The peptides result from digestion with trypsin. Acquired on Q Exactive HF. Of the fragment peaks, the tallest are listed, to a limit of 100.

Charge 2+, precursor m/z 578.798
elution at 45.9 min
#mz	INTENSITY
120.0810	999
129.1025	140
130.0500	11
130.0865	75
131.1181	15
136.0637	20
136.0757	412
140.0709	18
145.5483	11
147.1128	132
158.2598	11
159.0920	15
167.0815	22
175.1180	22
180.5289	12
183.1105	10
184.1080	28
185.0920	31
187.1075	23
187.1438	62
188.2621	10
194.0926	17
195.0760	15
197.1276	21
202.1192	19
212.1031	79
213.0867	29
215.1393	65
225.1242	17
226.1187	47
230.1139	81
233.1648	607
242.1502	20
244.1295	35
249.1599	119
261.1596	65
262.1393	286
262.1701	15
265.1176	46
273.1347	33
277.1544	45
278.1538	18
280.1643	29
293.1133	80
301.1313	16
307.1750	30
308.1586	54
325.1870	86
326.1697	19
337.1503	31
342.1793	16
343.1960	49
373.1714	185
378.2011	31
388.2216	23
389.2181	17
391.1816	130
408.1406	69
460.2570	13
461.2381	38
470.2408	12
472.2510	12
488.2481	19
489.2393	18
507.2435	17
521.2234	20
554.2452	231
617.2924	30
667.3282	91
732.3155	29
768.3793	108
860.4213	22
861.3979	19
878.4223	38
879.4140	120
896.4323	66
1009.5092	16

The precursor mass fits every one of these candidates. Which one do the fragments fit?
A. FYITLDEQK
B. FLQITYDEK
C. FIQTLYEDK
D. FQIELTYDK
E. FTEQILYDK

Option: C; peptide: FIQTLYEDK. Compare the matched b and y ions: 2 for A, 8 for B, 10 for C, 5 for D and 3 for E.

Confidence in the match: confident
Fragment assignments: y1 at 147.1128 | y2 at 262.1393 | y3 at 391.1816 | y4 at 554.2452 | y5 at 667.3282 | y6 at 768.3793 | y7 at 896.4323 | y8 at 1009.5092 | b2 at 261.1596 | b3 at 389.2181 | y1-H2O at 129.1025 | y1-NH3 at 130.0865 | y2-H2O at 244.1295 | y3-H2O at 373.1714 | y7-NH3 at 879.4140 | b4-H2O at 472.2510 | b7-NH3 at 878.4223 | a2 at 233.1648 | TL-CO internal at 187.1438 | TL-H2O internal at 197.1276 | QT-CO internal at 202.1192 | QT-H2O internal at 212.1031 | TL internal at 215.1393 | QT internal at 230.1139 | IQ internal at 242.1502 | LY-CO internal at 249.1599 | YE-CO internal at 265.1176 | LY internal at 277.1544 | YE internal at 293.1133 | IQT-H2O internal at 325.1870 | IQT internal at 343.1960 | TLY internal at 378.2011 | YED internal at 408.1406 | TLYE internal at 507.2435 | LYED internal at 521.2234 | immonium F at 120.0810 | immonium Y at 136.0757